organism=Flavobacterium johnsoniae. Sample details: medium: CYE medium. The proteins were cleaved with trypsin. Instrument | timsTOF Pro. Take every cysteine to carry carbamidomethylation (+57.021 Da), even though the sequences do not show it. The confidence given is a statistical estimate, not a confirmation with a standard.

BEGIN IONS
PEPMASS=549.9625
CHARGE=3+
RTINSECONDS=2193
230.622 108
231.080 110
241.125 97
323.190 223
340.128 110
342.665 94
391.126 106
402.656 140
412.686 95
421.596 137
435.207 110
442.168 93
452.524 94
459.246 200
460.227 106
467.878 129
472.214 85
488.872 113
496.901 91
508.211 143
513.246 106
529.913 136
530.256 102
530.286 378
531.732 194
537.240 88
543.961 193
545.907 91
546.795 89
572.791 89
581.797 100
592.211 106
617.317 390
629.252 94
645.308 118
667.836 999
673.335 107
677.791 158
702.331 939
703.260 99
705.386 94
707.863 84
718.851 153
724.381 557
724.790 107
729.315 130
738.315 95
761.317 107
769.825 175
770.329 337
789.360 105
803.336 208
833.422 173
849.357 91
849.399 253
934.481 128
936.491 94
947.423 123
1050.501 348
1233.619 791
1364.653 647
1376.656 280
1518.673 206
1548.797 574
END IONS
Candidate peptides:
1. VTITALDTEHYTKR | very strong
Molecular formula: C72H118N20O24
Mass error: +1.7 ppm
Explained intensity: 32%
Bond coverage: 8 of 13
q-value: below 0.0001
What each peak is:
- 543.961: precursor-H2O+++
- 572.791: y9-H2O++
- 581.797: y9++
- 617.317: y10++
- 667.836: y11++
- 673.335: b12++
- 724.381: y12++
- 833.422: y6
- 934.481: y7
- 1233.619: y10
- 1548.797: y13